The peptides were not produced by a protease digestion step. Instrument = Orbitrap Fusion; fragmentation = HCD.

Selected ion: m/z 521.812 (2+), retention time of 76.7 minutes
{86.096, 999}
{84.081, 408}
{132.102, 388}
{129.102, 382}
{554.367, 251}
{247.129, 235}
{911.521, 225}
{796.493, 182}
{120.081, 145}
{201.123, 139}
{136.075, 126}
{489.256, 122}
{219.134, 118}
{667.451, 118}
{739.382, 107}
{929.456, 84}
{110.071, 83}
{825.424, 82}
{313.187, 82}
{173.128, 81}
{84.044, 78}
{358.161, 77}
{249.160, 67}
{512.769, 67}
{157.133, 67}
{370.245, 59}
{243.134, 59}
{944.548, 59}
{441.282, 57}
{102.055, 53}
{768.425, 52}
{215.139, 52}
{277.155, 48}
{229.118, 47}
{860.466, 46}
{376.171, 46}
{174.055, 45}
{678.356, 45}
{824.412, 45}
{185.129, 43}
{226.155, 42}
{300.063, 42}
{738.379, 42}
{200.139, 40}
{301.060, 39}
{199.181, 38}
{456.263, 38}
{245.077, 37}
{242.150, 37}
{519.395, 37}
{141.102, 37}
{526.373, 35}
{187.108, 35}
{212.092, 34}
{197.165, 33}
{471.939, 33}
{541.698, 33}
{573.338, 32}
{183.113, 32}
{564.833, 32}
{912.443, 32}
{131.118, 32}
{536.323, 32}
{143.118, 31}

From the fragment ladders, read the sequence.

With a charge of 2+, the precursor at m/z 521.812 amounts to 1041.609 Da as a neutral molecule.

y ions: C-terminus first, starting mass water plus a proton (19.018):
y1 132.102: +113.084 = L/I
y2 247.129: +115.027 = D
y3 376.171: +129.042 = E
y4 489.256: +113.085 = L/I
From the last y ion up to MH+: 553.36 = an unresolved gap

From a start of one proton (1.007), the b ions read from the N-terminal end:
b ion 370.245: +369.238 = an unresolved gap
b ion 441.282: +71.037 = A
b ion 554.367: +113.085 = L/I
b ion 667.451: +113.084 = L/I
b ion 796.493: +129.042 = E
b ion 911.521: +115.028 = D
Subtracting water and the last b ion from MH+: 113.09 = L/I

So far the sequence reads <369.238>ALLEDL, with masses in place of the unread parts. I and L are not distinguished.

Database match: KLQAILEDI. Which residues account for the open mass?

369.238 = KLQ (calculated 369.238)
Its calculated mass is 1041.607 Da, and the precursor gives 1041.609.

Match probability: 99%
Peak assignments: {"y1": 132.102, "y2": 247.129, "y3": 376.171, "y4": 489.256, "b3": 370.245, "b4": 441.282, "b5": 554.367, "b6": 667.451, "b7": 796.493, "b8": 911.521, "b8²⁺": 456.263, "y2-H2O": 229.118, "y3-H2O": 358.161, "a5": 526.373, "int. AI-CO": 157.133, "int. AI": 185.129, "int. LE-CO": 215.139, "int. LQ": 242.150, "int. LE": 243.134, "int. ED": 245.077, "int. LQA": 313.187, "immonium E-H2O": 84.044, "immonium K-NH3": 84.081, "immonium L/I": 86.096, "immonium E": 102.055}